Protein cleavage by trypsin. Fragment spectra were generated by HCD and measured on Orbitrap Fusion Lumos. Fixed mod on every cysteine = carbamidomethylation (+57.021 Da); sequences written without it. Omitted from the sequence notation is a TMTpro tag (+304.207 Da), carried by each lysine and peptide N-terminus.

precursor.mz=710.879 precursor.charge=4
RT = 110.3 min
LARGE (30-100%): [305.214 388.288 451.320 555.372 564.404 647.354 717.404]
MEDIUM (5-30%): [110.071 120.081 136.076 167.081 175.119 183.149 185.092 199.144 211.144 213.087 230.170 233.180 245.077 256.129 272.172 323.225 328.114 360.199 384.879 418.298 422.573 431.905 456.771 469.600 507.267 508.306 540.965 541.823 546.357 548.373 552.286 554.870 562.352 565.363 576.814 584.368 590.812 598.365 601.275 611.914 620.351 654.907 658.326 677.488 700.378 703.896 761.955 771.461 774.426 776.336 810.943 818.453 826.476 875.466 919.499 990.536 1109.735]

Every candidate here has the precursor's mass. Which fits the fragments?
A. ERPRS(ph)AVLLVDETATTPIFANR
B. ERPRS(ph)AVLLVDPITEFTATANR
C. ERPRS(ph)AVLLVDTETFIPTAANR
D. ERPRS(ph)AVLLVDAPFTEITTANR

The answer is A. In terms of matched b and y ions, the counts are 16 for A, 9 for B, 11 for C and 9 for D.

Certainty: near certain
Annotation: 717.404 -> y6+, 647.354 -> b8++, 305.214 -> tag ion, 919.499 -> y8+, 590.812 -> b7++, 507.267 -> y4+, 761.955 -> b11-H3PO4++, 703.896 -> b9++, 183.149 -> int. PI-CO, 120.081 -> imm(F), 175.119 -> y1+, 654.907 -> b9-H3PO4++, 810.943 -> b11++, 540.965 -> b11+++, 431.905 -> b8+++, 818.453 -> y7+, 990.536 -> y9+, 211.144 -> int. PI, 598.365 -> b8-H3PO4++, 620.351 -> y5+, 360.199 -> y3+, 700.378 -> y6-NH3+, 875.466 -> b12++, 469.600 -> b9+++, 245.077 -> int. DE, 541.823 -> b7-H3PO4++, 456.771 -> b5-H3PO4++